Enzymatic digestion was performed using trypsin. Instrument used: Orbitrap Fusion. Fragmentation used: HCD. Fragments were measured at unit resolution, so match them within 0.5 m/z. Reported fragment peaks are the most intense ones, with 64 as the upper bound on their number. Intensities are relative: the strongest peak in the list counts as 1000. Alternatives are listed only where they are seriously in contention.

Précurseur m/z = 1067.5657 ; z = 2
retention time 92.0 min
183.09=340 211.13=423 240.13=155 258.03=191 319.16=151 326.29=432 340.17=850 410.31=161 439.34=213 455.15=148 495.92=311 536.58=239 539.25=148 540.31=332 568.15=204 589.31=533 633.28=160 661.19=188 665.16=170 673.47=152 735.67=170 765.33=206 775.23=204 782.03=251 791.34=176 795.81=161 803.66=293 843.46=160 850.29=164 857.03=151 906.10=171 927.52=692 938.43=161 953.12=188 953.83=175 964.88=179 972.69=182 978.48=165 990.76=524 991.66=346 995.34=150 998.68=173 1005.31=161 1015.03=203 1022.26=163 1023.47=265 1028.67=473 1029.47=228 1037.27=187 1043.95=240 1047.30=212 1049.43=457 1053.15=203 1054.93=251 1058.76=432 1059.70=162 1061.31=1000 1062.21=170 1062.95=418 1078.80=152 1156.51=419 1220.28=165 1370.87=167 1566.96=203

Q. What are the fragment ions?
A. y5 (589.31), y8 +PIQ (927.52), y9 +T (1028.67), y10 +Q (1156.51), y12 +TI (1370.87), y13^2+ +V (735.67), y14 +P (1566.96), y17^2+ +PLE (953.83), b3 +DLP (326.29), b4 +L (439.34), b9 (978.48), b2-H2O (211.13), precursor-H2O^2+ (1058.76)

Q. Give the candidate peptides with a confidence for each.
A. DLPLEPVTIQTPIQPMEGR - 0.99